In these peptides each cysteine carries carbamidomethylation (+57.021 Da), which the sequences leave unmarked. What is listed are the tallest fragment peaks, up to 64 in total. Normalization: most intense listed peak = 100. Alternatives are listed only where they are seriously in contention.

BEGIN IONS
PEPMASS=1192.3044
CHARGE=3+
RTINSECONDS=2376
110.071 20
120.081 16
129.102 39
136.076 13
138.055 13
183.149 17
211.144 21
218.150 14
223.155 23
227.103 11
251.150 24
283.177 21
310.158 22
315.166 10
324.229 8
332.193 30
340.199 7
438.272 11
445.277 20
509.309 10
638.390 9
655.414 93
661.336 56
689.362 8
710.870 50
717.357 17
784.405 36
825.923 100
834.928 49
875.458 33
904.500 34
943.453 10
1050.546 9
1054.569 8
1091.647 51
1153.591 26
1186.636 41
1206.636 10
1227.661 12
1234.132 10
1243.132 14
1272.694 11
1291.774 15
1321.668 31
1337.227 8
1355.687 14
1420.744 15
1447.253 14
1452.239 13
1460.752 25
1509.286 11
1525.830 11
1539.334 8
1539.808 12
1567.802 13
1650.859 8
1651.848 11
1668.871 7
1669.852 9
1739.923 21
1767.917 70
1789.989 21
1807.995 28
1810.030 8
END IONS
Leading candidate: HIQTLRDWGVDVFTVPGKGYSLPEPIQ[-17.0265]LLNAK (35%) or another sequence or form (65%)
Fragment ions: 825.923 -> b(14)-H2O++; 1767.917 -> b(15); 661.336 -> b(11)++; 710.870 -> b(12)++; 834.928 -> b(14)++; 1186.636 -> prec-NH3+++; 129.102 -> y(1)-H2O; 784.405 -> b(13)++; 904.500 -> y(17)++; 875.458 -> b(15)-H2O++; 1321.668 -> b(11); 332.193 -> y(3); 1807.995 -> y(17); 251.150 -> b(2); 223.155 -> a(2); 283.177 -> int(PGK); 1739.923 -> a(15); 211.144 -> int(LP); 1789.989 -> y(17)-H2O; 445.277 -> y(4); 110.071 -> imm H; 183.149 -> int(LP-CO); 120.081 -> imm F; 1420.744 -> b(12); 218.150 -> y(2); 1567.802 -> b(13); 136.076 -> imm Y; 1539.808 -> y(28)-NH3++; 1509.286 -> b(27)++; 1525.830 -> y(14); 227.103 -> int(PE); 1206.636 -> b(10); 315.166 -> y(3)-NH3; 1050.546 -> b(8); 1539.334 -> y(28)-H2O++; 340.199 -> int(PGKG)

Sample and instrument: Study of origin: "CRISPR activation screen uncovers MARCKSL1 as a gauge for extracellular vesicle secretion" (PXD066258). The biological material was derived from Homo sapiens. TurboID streptavidin pull-down gel bands; reduction, alkylation, in-gel trypsin digestion. For digestion, trypsin was used. Fragmentation was carried out by HCD.